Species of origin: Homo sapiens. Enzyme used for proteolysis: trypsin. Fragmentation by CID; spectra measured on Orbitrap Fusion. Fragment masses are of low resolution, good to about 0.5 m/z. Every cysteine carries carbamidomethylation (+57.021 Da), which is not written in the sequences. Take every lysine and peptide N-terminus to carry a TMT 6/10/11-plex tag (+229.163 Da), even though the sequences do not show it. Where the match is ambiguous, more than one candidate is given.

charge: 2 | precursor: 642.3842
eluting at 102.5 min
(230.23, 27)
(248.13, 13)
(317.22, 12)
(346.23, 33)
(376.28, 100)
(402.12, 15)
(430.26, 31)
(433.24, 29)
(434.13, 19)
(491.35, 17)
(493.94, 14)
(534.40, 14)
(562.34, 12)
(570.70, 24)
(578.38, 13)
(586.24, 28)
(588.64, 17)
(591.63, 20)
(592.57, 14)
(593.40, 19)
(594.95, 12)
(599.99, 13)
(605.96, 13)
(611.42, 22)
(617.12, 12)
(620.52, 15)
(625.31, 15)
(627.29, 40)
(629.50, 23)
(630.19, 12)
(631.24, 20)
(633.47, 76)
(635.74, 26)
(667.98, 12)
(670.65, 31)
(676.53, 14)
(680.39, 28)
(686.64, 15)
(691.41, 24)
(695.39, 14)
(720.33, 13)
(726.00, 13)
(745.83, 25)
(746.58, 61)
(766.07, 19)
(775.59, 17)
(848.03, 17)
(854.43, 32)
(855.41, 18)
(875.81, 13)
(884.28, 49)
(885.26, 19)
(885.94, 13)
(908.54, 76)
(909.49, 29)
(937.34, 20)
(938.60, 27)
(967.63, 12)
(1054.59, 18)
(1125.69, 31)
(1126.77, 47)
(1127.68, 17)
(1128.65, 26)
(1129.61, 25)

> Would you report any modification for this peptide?
Negative.

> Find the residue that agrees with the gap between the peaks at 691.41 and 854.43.
A residue mass of 163.06, that of tyrosine (Y), matches the observed gap of 163.02.

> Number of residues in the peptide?
The peptide is 7 residues long.

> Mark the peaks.
mz,ion
317.22,b1
346.23,y4^2
376.28,y1
430.26,b2
491.35,y2
593.40,b3
633.47,precursor-18^2
680.39,b4
691.41,y4
854.43,y5
855.41,y5 13C
908.54,b6
909.49,b6 13C
967.63,y6

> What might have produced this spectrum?
SIYSLDK - 0.98

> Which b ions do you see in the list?
b1, b2, b3, b4 and b6.

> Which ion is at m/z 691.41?
Assignment for m/z 691.41: y4, i.e. the last 4 residues (SLDK), charge 1+.